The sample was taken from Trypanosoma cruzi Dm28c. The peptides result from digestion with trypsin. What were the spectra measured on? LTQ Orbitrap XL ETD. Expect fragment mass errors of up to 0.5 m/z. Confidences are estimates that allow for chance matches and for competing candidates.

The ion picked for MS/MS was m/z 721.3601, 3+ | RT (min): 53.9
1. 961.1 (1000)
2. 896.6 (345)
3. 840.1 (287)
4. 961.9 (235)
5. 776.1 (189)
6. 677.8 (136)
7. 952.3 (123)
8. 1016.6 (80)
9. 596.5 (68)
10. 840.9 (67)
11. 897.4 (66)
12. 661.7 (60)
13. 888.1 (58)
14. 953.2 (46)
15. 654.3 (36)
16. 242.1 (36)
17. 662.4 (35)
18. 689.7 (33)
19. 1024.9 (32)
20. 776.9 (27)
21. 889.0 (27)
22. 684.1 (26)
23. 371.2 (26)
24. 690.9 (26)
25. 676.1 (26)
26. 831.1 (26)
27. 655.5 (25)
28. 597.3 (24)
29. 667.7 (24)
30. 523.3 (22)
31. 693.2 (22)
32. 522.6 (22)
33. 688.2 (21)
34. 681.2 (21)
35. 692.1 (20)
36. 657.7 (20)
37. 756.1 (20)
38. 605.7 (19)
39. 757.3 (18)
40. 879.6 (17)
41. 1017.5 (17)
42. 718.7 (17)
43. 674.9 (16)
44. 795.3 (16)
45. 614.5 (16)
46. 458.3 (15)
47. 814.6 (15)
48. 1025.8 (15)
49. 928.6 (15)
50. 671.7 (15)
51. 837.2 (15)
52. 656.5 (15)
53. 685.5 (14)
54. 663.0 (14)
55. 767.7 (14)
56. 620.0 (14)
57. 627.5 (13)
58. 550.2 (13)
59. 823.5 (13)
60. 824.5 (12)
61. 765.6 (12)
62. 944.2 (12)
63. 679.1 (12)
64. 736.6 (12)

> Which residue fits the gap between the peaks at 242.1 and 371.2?
The gap comes to 129.1. The residue that fits is glutamate (E), residue mass 129.0.

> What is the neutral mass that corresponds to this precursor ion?
2161.058 Da, i.e. (m/z − 1.00728) × 3.

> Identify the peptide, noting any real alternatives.
LQELQDLMFRENENNLR
How sure: very strong, 99%

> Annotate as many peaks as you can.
{"b2": 242.1, "b3": 371.2, "y9^2+": 596.5, "y10^2+": 661.7, "y16-H2O^3+": 677.8, "y12^2+": 776.1, "y13^2+": 840.1, "y14^2+": 896.6, "y15-H2O^2+ or y15-NH3^2+": 952.3, "y15^2+": 961.1, "y16^2+": 1024.9}

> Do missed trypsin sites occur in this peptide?
It contains 1, located after R10.

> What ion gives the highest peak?
The ion y15^2+ accounts for m/z 961.1: the last 15 residues (ELQDLMFRENENNLR), charge 2+.

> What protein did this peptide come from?
C2 domain-containing protein (TCDM_11424, V5B4V3), residues 491 to 507.